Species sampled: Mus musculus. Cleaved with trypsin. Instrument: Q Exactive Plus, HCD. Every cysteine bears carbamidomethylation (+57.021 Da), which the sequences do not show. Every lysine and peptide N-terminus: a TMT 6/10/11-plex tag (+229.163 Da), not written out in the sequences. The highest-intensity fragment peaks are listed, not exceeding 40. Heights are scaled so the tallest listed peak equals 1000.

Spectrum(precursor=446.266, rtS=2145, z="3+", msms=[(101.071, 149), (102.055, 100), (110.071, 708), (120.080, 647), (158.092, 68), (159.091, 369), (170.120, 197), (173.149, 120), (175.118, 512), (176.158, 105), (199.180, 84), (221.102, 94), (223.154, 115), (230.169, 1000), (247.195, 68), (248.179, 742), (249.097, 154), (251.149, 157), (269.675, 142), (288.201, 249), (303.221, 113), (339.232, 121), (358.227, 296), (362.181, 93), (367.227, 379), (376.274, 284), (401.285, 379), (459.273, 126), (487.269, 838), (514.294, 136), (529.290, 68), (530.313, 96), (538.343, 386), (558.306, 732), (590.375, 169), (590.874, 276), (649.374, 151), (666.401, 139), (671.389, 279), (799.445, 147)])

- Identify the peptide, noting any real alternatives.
  QEALQHLIR (prob. 0.99)

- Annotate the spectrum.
  101.071 (imm Q), 102.055 (imm E), 110.071 (imm H), 158.092 (y1-NH3), 175.118 (y1), 223.154 (int(HL-CO)), 230.169 (whole tag), 251.149 (int(HL)), 269.675 (y4++), 288.201 (y2), 358.227 (b1), 401.285 (y3), 459.273 (a2), 487.269 (b2), 530.313 (a3), 538.343 (y4), 558.306 (b3), 649.374 (y5-NH3), 666.401 (y5), 671.389 (b4), 799.445 (b5)

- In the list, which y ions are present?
  y1, y2, y3, y4 and y5.